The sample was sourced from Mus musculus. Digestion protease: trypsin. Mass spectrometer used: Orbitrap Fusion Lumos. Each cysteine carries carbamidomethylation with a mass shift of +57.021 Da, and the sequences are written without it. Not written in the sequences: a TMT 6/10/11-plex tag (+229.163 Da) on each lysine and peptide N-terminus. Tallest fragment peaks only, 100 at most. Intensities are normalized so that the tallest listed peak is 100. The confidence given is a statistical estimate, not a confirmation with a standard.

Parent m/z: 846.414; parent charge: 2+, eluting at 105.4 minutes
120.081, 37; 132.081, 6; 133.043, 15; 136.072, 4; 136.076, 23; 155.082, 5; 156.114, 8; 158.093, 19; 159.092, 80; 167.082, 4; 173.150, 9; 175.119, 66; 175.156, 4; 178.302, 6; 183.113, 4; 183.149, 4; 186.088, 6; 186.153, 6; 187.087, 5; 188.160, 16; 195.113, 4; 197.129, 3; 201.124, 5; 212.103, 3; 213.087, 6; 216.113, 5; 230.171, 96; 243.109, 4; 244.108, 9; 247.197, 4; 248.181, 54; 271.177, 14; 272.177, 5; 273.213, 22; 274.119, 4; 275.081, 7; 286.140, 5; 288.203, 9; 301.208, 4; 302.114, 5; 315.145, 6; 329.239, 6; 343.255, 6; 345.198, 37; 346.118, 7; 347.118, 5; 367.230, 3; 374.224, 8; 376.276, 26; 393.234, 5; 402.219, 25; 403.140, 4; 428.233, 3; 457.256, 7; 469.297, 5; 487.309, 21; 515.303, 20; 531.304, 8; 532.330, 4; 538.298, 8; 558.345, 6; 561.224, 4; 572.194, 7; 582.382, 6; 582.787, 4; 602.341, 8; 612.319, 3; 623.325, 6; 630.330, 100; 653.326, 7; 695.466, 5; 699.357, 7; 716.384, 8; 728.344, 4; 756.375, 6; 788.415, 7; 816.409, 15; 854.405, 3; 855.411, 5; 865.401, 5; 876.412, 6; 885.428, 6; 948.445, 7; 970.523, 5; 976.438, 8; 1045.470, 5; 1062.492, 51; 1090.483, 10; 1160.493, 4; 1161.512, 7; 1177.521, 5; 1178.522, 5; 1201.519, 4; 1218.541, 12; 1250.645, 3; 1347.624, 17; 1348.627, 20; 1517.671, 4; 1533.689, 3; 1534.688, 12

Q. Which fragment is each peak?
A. [(133.043, "immonium C(cam)"), (158.093, "y1-NH3"), (159.092, "immonium W"), (175.119, "y1"), (186.088, "int NA"), (216.113, "int GW-CO"), (230.171, "intact tag"), (243.109, "int NAG"), (244.108, "int GW"), (271.177, "y2-NH3"), (274.119, "int DW-CO"), (275.081, "int CN"), (286.140, "int GLD"), (288.203, "y2"), (302.114, "int DW"), (315.145, "int AGW"), (345.198, "b1"), (346.118, "int CNA"), (347.118, "int WC"), (374.224, "a2"), (402.219, "b2"), (403.140, "int CNAG"), (457.256, "y3-NH3"), (487.309, "a3"), (515.303, "b3"), (531.304, "y4"), (602.341, "y5"), (612.319, "b4-H2O"), (630.330, "b4"), (699.357, "y6-NH3"), (716.384, "y6"), (788.415, "a5"), (816.409, "b5"), (876.412, "y7"), (948.445, "a6"), (976.438, "b6"), (1045.470, "y8-NH3"), (1062.492, "y8"), (1090.483, "b7"), (1160.493, "y9-NH3"), (1161.512, "b8"), (1177.521, "y9"), (1178.522, "y9 iso1"), (1201.519, "b9-NH3"), (1218.541, "b9"), (1347.624, "y11"), (1348.627, "y11 iso1")]

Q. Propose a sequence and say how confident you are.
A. {"DGLDWCNAGWLR": 0.99}

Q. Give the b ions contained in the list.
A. b1, b2, b3, b4, b5, b6, b7, b8 and b9.

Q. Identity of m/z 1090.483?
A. You are looking at b7 at m/z 1090.483, which corresponds to the first 7 residues (DGLDWCN), charge 1+.

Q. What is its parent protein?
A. Hyaluronan and proteoglycan link protein 4 (Hapln4, Q80WM4), residues 205 to 216.

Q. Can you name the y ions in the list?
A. y1, y2, y4, y5, y6, y7, y8, y9 and y11.